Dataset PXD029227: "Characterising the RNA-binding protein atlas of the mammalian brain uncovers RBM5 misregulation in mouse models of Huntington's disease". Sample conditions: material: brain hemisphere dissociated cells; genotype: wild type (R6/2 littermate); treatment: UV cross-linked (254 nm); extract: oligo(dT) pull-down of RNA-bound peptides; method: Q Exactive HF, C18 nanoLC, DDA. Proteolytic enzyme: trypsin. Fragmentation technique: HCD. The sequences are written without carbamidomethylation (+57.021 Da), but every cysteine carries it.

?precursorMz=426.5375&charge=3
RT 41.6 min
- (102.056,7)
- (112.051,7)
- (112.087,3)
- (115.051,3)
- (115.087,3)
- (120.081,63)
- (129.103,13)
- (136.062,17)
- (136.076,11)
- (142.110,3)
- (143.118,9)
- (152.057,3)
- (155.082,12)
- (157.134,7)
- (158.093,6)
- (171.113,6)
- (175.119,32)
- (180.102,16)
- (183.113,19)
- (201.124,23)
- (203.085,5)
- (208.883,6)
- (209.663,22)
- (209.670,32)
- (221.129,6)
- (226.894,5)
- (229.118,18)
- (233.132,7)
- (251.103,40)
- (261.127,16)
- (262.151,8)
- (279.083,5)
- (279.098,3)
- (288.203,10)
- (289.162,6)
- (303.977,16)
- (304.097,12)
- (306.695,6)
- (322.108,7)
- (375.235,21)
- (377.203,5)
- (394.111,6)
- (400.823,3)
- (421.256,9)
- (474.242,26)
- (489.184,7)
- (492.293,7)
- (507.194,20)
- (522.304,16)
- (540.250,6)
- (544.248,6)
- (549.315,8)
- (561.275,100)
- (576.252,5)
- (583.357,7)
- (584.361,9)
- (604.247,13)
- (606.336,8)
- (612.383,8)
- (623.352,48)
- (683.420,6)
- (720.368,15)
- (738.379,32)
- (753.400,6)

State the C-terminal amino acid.
R = arginine.

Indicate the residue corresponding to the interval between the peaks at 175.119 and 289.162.
The spacing of 114.043 matches asparagine (N), whose residue mass is 114.043.

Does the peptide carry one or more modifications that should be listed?
Modified: yes (oxidation on M2).

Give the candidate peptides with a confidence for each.
LM[+15.9949]MDPLSGQNR
Confidence: 95%

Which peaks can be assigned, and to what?
m/z 112.09: imm. R-NH3
m/z 158.09: y1-NH3
m/z 175.12: y1
m/z 233.13: a2
m/z 261.13: b2
m/z 289.16: y2
m/z 377.20: y7-H2O^2+
m/z 394.11: int. M[+15.9949]MD
m/z 474.24: y4
m/z 489.18: b4-H2O
m/z 507.19: b4
m/z 540.25: b5-CH4SO
m/z 544.25: y5-NH3
m/z 561.28: y5
m/z 576.25: a5
m/z 604.25: b5
m/z 753.40: y7-H2O